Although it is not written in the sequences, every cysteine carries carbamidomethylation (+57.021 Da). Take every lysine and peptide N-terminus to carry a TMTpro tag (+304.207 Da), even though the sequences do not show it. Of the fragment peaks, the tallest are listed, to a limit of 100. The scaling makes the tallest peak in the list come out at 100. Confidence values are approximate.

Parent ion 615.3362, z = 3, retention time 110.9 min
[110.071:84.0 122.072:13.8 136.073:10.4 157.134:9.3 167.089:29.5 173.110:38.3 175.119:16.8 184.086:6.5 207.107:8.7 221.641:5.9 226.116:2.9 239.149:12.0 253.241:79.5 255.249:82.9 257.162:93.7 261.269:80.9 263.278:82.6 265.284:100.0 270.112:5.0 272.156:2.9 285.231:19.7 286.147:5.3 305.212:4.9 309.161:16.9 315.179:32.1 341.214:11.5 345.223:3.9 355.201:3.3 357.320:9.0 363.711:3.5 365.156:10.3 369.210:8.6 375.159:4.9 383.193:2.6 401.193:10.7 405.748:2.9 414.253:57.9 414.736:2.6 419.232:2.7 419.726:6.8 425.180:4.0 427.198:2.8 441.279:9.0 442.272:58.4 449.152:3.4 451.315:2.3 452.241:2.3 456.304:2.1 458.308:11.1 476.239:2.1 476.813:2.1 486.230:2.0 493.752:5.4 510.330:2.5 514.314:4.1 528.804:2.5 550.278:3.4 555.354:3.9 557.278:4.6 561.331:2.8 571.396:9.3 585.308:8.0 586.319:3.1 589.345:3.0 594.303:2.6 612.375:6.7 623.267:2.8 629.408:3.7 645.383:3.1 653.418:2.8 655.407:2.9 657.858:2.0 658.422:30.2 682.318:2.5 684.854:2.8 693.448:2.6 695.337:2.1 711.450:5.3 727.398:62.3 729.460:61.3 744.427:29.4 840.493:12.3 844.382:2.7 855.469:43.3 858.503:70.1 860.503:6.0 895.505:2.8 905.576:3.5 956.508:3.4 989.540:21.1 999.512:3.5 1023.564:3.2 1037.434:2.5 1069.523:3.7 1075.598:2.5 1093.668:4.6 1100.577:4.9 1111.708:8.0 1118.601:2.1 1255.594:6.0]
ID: HLGDQMEASLLAVR (prob. 99%)
Modifications: only the fixed ones | Theoretical neutral mass: 1842.9947 Da | Mass error: -4.3 ppm | Bonds covered: 12 of 13 | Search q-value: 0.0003 | Observed mass: 1842.987 Da
Annotated peaks: 257.162 = y2-NH3 | 110.071 = imm. H | 858.503 = y8 | 727.398 = b4 | 729.460 = y7 | 442.272 = b1 | 855.469 = b5 | 658.422 = y6 | 989.540 = y9 | 175.119 = y1 | 840.493 = y8-H2O | 458.308 = y4 | 571.396 = y5 | 441.279 = y4-NH3 | 419.726 = b5-NH3++ | 612.375 = b3 | 1255.594 = b9-H2O | 221.641 = b1++ | 493.752 = b6++ | 711.450 = y7-H2O | 305.212 = cleaved tag | 1100.577 = y10-NH3 | 555.354 = b2 | 345.223 = y3 | 355.201 = b4-H2O++ | 684.854 = b10-H2O++ | 419.232 = b5-H2O++

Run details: organism=Cricetulus griseus. Proteolytic enzyme: trypsin. Mass spectrometer used: timsTOF Pro.